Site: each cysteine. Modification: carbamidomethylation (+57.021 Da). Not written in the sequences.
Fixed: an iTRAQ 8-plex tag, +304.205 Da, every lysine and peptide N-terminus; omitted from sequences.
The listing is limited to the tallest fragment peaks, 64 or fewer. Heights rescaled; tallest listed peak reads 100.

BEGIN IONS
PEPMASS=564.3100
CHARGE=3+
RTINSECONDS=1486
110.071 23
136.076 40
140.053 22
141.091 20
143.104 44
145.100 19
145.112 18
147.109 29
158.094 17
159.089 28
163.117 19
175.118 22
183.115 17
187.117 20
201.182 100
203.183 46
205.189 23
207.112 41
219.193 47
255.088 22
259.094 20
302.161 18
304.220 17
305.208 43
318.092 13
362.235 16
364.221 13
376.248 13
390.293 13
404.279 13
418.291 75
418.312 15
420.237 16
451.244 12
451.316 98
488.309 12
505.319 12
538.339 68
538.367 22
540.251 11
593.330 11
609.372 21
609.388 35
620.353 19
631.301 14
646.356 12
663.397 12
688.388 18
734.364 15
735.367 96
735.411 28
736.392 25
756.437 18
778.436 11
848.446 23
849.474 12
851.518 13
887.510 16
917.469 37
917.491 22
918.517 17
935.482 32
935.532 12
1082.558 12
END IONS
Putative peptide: ISDDLSFASK - high, 99%
Formula: C61[13C]14H123N17[15N]2O24 | Error: -18.7 ppm | Share of listed intensity explained: 35% | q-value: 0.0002 | Stretches of unproven order: none
Ions assigned: 451.316 is y1, 538.339 is y2, 609.388 is y3, 305.208 is y3²⁺, 756.437 is y4, 418.291 is b1, 505.319 is b2, 620.353 is b3, 735.367 is b4, 848.446 is b5, 935.482 is b6, 1082.558 is b7, 917.491 is b6-H2O, 390.293 is a1, 318.092 is SDD internal

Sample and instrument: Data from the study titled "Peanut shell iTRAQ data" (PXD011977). Sample from Arachis hypogaea. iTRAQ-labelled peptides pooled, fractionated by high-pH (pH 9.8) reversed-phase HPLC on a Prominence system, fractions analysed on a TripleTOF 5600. enzyme=trypsin. The measurements were made on TripleTOF 5600.